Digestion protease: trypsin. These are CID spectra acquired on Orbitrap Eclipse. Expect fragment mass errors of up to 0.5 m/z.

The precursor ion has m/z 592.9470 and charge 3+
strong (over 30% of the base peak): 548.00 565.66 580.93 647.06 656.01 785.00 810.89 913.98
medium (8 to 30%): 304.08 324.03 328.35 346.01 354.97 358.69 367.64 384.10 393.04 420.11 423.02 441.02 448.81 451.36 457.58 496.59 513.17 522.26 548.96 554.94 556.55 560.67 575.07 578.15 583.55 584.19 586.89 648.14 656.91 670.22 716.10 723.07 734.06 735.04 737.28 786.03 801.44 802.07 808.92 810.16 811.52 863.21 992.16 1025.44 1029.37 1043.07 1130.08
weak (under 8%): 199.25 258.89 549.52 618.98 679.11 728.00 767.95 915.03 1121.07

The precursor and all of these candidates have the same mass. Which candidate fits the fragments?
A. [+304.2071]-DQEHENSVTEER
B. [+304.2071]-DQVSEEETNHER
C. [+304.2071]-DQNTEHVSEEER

B, which is [+304.2071]-DQVSEEETNHER. A count of matched b and y ions gives 6 for A, 23 for B and 7 for C.

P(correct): 99%
What each peak is: 304.08 = y2, 328.35 = y5^2, 393.04 = y6^2, 420.11 = b1, 441.02 = y3, 457.58 = y7^2, 496.59 = b6^2, 522.26 = y8^2, 548.00 = b2, 548.96 = b2 iso1, 554.94 = y4, 565.66 = y9^2, 586.89 = precursor-H2O^3, 618.98 = a3, 647.06 = b3, 648.14 = b3 iso1, 656.01 = y5, 656.91 = y5 iso1, 679.11 = y11^2, 716.10 = b4-H2O, 728.00 = b10-H2O^2, 734.06 = b4, 735.04 = b4 iso1, 737.28 = b10^2, 767.95 = y6-NH3, 785.00 = y6, 786.03 = y6 iso1, 801.44 = b11^2, 863.21 = b5, 913.98 = y7, 915.03 = y7 iso1, 992.16 = b6, 1043.07 = y8, 1121.07 = b7, 1130.08 = y9